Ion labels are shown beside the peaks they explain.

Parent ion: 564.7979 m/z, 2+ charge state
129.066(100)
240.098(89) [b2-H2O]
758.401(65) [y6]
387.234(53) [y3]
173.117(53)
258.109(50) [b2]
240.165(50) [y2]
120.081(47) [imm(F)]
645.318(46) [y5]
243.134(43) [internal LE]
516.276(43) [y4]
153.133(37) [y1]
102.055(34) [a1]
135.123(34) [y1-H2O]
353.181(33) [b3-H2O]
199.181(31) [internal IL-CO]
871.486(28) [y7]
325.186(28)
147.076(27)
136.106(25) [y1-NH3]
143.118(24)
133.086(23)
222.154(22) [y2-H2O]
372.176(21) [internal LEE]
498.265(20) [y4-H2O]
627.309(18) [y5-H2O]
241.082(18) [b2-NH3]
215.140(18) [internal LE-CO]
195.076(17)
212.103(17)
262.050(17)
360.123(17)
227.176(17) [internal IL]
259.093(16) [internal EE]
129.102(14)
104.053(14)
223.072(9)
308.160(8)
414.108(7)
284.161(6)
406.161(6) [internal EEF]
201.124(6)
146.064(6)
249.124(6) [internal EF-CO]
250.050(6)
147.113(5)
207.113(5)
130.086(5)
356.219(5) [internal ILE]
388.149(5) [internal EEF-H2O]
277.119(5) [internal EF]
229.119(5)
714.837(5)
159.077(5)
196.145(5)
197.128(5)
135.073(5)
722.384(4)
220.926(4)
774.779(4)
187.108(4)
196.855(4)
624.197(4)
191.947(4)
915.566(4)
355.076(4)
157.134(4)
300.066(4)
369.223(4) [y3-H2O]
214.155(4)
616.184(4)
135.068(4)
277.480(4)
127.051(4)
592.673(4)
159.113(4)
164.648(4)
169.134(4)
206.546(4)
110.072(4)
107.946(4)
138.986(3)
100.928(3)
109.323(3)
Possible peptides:
1. EQILEEFSK[+6.0201] (99%)
Mods: a heavy SILAC label on K9 | Share of listed intensity explained: 62% | Backbone bonds with an ion: 7 of 8 | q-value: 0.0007 | Protein's organism: Mus musculus | Neutral mass: 1127.581 Da

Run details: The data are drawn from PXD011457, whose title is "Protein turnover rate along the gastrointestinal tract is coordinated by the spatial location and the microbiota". Organism: Mus musculus. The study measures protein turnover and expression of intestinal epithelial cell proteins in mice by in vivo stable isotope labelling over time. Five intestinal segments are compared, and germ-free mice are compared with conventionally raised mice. Sample details: treatment: germ-free. For digestion, trypsin was used. Frag. method: HCD.